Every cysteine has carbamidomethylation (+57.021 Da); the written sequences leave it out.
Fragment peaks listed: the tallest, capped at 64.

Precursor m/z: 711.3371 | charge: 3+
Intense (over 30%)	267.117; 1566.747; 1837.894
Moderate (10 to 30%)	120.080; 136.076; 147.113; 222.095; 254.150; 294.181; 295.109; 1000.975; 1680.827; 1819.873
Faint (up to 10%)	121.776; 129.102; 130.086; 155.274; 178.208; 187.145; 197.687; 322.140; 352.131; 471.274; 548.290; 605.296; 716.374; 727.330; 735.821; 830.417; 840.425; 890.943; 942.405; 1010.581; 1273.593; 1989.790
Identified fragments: 147.113 = y1; 294.181 = y2; 605.296 = y11^2+; 727.330 = y13^2+; 1566.747 = y14; 840.425 = y15^2+; 890.943 = y16^2+; 1837.894 = y17; 1000.975 = y18^2+; 295.109 = b2; 352.131 = b3; 129.102 = y1-H2O; 130.086 = y1-NH3; 1819.873 = y17-H2O; 267.117 = a2; 322.140 = int YGT; 120.080 = imm(F); 136.076 = imm(Y)
Likeliest peptide: MYGTLLEDDLRGDTSGNFK
Conf.: 0.99
PTMs: none
Formula: C91H142N24O33S
Mass error: +0.1 ppm
Explained intensity: 77%
Bond coverage: 9 of 18
Organism: Trichoplusia ni
Termini: one end was not made by the enzyme

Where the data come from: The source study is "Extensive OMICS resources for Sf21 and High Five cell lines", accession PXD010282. Species listed for the study: Spodoptera frugiperda and Trichoplusia ni. The sample: strain: High Five; material: cells; extract: tryptic peptides, high pH reversed-phase prefractionated; method: MaxQuant Andromeda peak list, HCD FTMS. Digestion was done with trypsin. Charge deconvolution was applied to those fragments whose charge was readable.